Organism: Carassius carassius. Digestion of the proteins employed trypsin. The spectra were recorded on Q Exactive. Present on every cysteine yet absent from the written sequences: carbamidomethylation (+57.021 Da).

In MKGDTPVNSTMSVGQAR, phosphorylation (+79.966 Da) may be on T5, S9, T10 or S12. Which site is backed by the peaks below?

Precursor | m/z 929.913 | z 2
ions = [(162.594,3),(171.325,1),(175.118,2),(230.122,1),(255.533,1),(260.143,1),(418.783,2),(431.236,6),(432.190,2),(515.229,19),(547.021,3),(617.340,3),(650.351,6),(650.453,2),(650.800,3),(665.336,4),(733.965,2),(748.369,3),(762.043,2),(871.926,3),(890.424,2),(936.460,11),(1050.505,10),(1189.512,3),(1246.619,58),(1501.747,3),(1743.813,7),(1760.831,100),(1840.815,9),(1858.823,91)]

Assigned site T5: MKGDT[Phospho]PVNSTMSVGQAR. It is T5, and not S9, that fits y9 at 936.460, y10 at 1050.505 and y12 at 1246.619. The ions y9 at 936.460, y10 at 1050.505 and y12 at 1246.619 fit T5 and not T10. T5, not S12, is consistent with y9 at 936.460, y10 at 1050.505 and y12 at 1246.619.

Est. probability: 99%
Annotation: 175.118 -> y1, 431.236 -> y4, 617.340 -> y6, 748.369 -> y7, 936.460 -> y9, 1050.505 -> y10, 1246.619 -> y12, 260.143 -> b2, 432.190 -> b4, 665.336 -> y13-H3PO4++, 515.229 -> b5-H3PO4, 1858.823 -> prec